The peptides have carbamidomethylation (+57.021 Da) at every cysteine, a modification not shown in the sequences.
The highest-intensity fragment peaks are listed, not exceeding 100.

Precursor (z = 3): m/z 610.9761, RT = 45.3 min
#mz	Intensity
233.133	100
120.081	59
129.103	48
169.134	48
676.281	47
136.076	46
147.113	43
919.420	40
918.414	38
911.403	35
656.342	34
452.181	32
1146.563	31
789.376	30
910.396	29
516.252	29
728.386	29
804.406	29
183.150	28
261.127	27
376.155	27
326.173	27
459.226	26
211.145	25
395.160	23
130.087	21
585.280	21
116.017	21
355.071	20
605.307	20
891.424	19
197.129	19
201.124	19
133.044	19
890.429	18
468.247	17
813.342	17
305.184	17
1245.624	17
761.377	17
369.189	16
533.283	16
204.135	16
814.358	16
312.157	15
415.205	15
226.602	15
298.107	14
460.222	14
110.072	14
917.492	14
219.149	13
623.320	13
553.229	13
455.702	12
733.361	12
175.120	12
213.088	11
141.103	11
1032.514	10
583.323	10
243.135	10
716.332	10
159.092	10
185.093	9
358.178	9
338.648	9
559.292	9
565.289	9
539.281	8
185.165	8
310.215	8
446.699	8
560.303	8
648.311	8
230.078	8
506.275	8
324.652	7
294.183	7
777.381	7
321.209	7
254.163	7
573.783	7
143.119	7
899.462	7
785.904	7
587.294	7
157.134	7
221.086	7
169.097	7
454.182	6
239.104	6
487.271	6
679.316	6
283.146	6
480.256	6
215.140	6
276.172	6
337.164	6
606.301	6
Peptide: M(ox)IDPLVNDLAQHYTGK [secure]
PTMs: oxidation on M1; Matched intensity: 38%; Bond coverage: 13 of 15; Precursor neutral mass: 1829.906 Da
Peak assignments:
233.133 a2
129.103 y1-H2O
136.076 imm(Y)
147.113 y1
1146.563 y10
728.386 y13^2+
804.406 y7
261.127 b2
376.155 b3
326.173 internal IDP
130.087 y1-NH3
605.307 y5
197.129 b2-CH4SO
468.247 y4
305.184 y3
1245.624 y11
204.135 y2
312.157 b3-CH4SO
110.072 imm(H)
917.492 y8
623.320 y11^2+
733.361 y6
1032.514 y9
716.332 y6-NH3
358.178 y6-H2O^2+
539.281 internal PLVND
310.215 internal PLV
777.381 y14-NH3^2+
573.783 y10^2+
785.904 y14^2+
587.294 y5-H2O
337.164 internal AQH

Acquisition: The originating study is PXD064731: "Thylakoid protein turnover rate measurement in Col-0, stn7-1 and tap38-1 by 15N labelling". Organism(s): Arabidopsis thaliana. Sample details: strain: Col-0; genotype: wild type; treatment: 15N metabolic labelling. Proteolytic enzyme: trypsin. The measurements used Orbitrap Exploris 240 as the mass spectrometer and HCD for fragmentation.